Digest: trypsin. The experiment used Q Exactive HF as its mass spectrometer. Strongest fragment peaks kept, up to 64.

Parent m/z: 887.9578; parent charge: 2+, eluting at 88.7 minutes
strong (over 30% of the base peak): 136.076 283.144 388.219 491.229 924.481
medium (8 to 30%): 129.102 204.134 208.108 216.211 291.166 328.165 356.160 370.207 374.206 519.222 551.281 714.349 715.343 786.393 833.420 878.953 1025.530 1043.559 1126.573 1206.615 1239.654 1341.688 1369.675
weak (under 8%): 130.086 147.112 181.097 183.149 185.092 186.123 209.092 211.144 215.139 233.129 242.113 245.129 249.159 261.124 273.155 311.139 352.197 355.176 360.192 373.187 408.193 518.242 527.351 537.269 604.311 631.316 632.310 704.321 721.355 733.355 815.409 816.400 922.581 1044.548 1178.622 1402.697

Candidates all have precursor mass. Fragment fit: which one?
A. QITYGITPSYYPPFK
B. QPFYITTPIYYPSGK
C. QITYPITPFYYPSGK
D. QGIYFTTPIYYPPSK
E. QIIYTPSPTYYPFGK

Best fit: B

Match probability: 0.99
Fragment matches:
y1 +K: 147.112
y2 +G: 204.134
y3 +S: 291.166
y4 +P: 388.219
y5 +Y: 551.281
y6 +Y: 714.349
y8 +PI: 924.481
y9 +T: 1025.530
y10 +T: 1126.573
y11 +I: 1239.654
b3 +QPF: 373.187
y1-H2O: 129.102
y1-NH3: 130.086
y2-H2O: 186.123
y3-H2O: 273.155
y4-H2O: 370.207
y14-NH3^2: 815.409
b2-H2O: 208.108
b2-NH3: 209.092
b3-H2O: 355.176
b3-NH3: 356.160
b4-H2O: 518.242
b4-NH3: 519.222
b5-H2O: 631.316
b5-NH3: 632.310
b6-NH3: 733.355
b7-H2O: 833.420
b9-H2O: 1043.559
b9-NH3: 1044.548
b10-H2O: 1206.615
b11-H2O: 1369.675
precursor-H2O^2: 878.953
int(PI-CO): 183.149
int(PS): 185.092
int(PI): 211.144
int(IT): 215.139
int(YP-CO): 233.129
int(PSG): 242.113
int(PF): 245.129
int(YP): 261.124
int(FY-CO): 283.144
int(FY): 311.139
int(PIY): 374.206
int(PFY): 408.193
int(PIYY): 537.269
int(PIYYPS): 721.355
immonium Y: 136.076